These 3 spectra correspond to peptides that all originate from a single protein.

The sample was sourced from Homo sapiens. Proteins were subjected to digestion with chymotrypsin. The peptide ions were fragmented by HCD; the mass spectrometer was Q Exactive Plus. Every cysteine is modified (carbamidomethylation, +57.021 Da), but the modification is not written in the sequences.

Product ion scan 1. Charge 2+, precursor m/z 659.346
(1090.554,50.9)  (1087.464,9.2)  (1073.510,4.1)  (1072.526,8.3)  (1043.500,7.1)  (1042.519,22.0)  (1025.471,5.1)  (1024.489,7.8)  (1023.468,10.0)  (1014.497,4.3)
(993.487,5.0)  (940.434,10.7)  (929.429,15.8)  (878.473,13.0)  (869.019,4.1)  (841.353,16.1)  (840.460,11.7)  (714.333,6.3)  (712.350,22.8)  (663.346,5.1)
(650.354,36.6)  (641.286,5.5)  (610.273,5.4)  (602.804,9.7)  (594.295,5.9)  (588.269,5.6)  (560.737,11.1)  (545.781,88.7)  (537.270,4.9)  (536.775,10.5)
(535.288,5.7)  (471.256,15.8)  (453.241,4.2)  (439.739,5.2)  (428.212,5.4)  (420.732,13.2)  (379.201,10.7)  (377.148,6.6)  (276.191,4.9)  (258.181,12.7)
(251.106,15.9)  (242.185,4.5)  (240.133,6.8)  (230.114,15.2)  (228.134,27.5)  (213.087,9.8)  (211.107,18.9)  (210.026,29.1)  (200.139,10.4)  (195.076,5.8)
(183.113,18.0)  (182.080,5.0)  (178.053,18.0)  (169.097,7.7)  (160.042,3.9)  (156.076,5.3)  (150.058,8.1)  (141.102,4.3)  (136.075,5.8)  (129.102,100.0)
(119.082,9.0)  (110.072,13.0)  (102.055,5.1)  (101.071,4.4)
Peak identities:
y10^2	545.781
y10	1090.554
b2	228.134
b2-NH3	211.107
y2	251.106
y8	878.473
y3	379.201
y10-H2O^2	536.775
a2	200.139
y11^2	602.804
y1	150.058
y11-NH3^2	594.295
y5	535.288
int PDSK	428.212
y8^2	439.739
y6	663.346
y9	993.487
y10-NH3^2	537.270
Q immonium	101.071
Best hit: LNPDSKQGVKTM
Conf.: 99%
Not ruled out: none close

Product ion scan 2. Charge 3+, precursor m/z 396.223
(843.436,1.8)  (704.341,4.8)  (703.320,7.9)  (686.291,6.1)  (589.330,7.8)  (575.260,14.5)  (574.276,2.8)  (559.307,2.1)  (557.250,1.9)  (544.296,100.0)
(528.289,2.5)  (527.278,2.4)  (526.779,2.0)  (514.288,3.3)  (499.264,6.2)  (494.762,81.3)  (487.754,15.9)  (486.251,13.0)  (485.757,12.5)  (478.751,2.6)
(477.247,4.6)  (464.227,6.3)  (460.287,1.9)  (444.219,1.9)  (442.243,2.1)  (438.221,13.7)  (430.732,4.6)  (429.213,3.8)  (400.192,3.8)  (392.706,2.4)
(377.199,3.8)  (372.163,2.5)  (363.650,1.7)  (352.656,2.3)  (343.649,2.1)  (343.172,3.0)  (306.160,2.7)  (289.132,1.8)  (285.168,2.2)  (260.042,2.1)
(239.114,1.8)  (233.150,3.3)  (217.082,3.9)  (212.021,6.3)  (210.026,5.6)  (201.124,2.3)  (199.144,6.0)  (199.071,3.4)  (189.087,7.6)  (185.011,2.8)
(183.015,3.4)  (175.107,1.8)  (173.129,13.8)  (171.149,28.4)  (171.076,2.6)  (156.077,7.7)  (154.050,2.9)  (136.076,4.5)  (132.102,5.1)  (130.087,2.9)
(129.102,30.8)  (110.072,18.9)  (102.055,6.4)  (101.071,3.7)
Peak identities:
y9^2	544.296
y8^2	494.762
a2	171.149
y8-NH3^2	486.251
y8-H2O^2	485.757
y5	589.330
E immonium	102.055
int VQRD	499.264
b2	199.144
y1	132.102
y7^2	430.732
int QRD	400.192
Q immonium	101.071
y2	233.150
int QR	285.168
b7^2	442.243
y4	460.287
y7-NH3	843.436
Best hit: VVQRDERATL
Conf.: 99%
Not ruled out: none close

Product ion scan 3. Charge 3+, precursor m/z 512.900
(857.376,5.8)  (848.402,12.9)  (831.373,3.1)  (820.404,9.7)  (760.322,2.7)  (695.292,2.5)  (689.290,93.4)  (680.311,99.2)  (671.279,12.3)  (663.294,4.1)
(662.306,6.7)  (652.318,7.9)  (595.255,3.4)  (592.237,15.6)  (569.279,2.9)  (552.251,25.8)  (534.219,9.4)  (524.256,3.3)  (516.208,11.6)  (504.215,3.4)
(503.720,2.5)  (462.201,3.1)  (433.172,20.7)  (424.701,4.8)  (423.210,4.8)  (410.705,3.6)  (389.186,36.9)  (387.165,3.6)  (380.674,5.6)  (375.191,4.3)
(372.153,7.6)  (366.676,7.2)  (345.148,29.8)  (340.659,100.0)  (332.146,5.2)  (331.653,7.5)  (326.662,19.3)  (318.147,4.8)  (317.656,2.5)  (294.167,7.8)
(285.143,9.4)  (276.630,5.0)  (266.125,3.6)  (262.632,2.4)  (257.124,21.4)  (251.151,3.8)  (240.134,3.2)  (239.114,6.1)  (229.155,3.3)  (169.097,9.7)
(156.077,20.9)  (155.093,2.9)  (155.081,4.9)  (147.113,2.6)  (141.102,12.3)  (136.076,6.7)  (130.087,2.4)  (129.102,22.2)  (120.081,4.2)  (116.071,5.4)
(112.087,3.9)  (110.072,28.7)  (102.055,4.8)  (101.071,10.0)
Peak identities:
b5^2	340.659
b5	680.311
y6	689.290
b6^2	389.186
y6^2	345.148
H immonium	110.072
b4	552.251
y2	257.124
y1	156.077
int PGYD	433.172
y5	592.237
b7	848.402
int PA-CO	141.102
y6-H2O	671.279
Q immonium	101.071
a7	820.404
int PA	169.097
int PGYDT	534.219
a5	652.318
b2	294.167
y3	372.153
b5-H2O^2	331.653
Y immonium	136.076
b5-H2O	662.306
y2-H2O	239.114
y8	857.376
b5-NH3^2	332.146
b4^2	276.630
int PG	155.081
int PGY	318.147
b3	423.210
E immonium	102.055
b7^2	424.701
R-NH3 immonium	112.087
a4	524.256
b7-NH3	831.373
y7	760.322
Best hit: RHEEQPAPGYDTH
Conf.: 99%
Not ruled out: none close

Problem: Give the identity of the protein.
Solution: Tight junction protein 1 (TJP1, Q07157).